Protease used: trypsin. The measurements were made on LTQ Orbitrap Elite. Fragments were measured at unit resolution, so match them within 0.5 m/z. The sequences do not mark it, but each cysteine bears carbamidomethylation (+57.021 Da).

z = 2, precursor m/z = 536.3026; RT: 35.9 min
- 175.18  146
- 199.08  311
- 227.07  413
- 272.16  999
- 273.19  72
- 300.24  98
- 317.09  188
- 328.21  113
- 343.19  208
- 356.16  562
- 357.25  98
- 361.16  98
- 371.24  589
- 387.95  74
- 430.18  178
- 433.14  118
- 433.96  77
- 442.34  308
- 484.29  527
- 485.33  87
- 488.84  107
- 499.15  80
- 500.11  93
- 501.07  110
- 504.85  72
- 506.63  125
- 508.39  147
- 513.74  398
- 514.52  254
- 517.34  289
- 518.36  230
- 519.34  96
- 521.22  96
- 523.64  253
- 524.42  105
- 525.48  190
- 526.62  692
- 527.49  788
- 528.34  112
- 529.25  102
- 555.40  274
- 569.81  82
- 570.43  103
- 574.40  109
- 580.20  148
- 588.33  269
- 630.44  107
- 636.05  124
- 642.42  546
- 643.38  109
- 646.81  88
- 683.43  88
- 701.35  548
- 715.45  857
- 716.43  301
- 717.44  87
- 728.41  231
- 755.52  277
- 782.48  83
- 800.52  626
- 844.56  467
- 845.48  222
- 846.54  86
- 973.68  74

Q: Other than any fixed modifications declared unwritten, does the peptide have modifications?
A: No.

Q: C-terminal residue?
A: Arginine, written R.

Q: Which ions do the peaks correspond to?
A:
175.18 → y1
272.16 → y2
317.09 → b3
371.24 → y3
430.18 → b4
442.34 → y8++
484.29 → y4
485.33 → y4 13C
517.34 → b5
527.49 → parent-H2O++
555.40 → y5
588.33 → b6
642.42 → y6
643.38 → y6 13C
683.43 → b7-H2O
701.35 → b7
755.52 → y7
782.48 → b8-H2O
800.52 → b8

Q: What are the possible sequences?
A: GMQLSAIVPR
Posterior probability: 99%
Other candidates: nothing close

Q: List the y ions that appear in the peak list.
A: y1, y2, y3, y4, y5, y6, y7 and y8.

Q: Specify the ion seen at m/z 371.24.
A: m/z 371.24 represents y3, namely the last 3 residues (VPR), charge 1+.

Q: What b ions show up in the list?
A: b3, b4, b5, b6, b7 and b8.

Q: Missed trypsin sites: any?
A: None.